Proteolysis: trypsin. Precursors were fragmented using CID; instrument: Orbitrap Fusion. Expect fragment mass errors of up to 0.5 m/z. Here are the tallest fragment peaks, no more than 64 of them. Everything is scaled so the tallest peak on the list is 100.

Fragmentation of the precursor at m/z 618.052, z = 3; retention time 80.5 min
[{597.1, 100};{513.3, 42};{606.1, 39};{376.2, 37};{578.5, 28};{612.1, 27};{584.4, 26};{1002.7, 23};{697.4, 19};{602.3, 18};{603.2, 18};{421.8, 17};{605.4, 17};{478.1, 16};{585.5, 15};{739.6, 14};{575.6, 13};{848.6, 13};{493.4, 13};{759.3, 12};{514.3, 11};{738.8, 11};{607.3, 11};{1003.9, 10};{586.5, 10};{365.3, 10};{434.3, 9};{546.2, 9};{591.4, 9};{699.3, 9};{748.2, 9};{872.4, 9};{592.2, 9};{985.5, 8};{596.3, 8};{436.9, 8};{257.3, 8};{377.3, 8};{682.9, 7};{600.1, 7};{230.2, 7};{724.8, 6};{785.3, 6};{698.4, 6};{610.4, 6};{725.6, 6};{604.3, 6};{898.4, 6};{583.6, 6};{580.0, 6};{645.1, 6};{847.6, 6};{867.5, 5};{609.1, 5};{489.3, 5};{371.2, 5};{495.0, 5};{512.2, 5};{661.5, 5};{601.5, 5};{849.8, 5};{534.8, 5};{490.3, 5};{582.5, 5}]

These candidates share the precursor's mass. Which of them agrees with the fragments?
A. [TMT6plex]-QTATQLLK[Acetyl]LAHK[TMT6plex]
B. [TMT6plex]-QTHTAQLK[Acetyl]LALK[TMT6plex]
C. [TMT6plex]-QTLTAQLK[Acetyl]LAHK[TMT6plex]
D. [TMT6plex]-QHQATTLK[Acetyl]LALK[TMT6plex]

Select A ([TMT6plex]-QTATQLLK[Acetyl]LAHK[TMT6plex]). b and y ion matches: 14 for A, 8 for B, 12 for C and 7 for D.

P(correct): 0.99
What each peak is: 257.3 y2 2+, 365.3 y7 3+, 376.2 y1, 377.3 y1 isotope, 434.3 y5 2+, 436.9 b6 2+, 493.4 b7 2+, 512.2 b3-H2O, 513.3 y2, 514.3 y2 isotope, 578.5 b8 2+, 584.4 y3, 697.4 y4, 698.4 y4 isotope, 738.8 b11 2+ or y11-H2O 2+, 748.2 y11 2+, 759.3 b5, 867.5 y5, 872.4 b6, 985.5 b7